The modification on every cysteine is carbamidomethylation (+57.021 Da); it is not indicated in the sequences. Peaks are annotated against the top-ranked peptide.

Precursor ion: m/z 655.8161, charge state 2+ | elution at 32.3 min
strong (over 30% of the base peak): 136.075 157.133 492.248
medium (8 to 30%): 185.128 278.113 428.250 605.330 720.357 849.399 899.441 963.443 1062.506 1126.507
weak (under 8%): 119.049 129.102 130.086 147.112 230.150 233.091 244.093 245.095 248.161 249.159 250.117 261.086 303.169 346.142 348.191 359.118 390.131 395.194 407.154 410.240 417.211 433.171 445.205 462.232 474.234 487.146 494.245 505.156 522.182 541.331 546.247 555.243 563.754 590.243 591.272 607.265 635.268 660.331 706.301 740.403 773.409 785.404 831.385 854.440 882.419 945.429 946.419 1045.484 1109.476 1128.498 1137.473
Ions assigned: 147.112 y1 +K, 248.161 y2 +T, 395.194 y3 +M[Oxidation], 492.248 y4 +P, 605.330 y5 +I, 303.169 y5(2+), 720.357 y6 +D, 849.399 y7 +E, 963.443 y8 +N, 1126.507 y9 +Y, 563.754 y9(2+), 185.128 b2 +AI, 348.191 b3 +Y, 462.232 b4 +N, 591.272 b5 +E, 706.301 b6 +D, 129.102 y1-H2O, 130.086 y1-NH3, 230.150 y2-H2O, 428.250 y4-CH4SO, 474.234 y4-H2O, 541.331 y5-CH4SO, 785.404 y7-CH4SO, 831.385 y7-H2O, 899.441 y8-CH4SO, 945.429 y8-H2O, 946.419 y8-NH3, 1062.506 y9-CH4SO, 1109.476 y9-NH3, 555.243 y9-NH3(2+), 445.205 b4-NH3, 157.133 a2, 244.093 internal-NE, 245.095 internal-PM[Oxidation], 250.117 internal-YN-CO, 278.113 internal-YN, 346.142 internal-PM[Oxidation]T, 359.118 internal-NED, 407.154 internal-YNE, 522.182 internal-YNED, 136.075 Y immonium
Proposed sequence: AIYNEDIPM[Oxidation]TK
Confidence: very strong, 99%
Mods: oxidation on M9; Formula: C57H91N13O20S; Theoretical neutral mass: 1309.6224 Da; Matched intensity: 88%; Cleavages seen: 9 of 10; Taxon: Homo sapiens; Residues whose order the peaks leave open: A1-I2

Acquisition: The biological source of the sample is Homo sapiens. These are HCD spectra.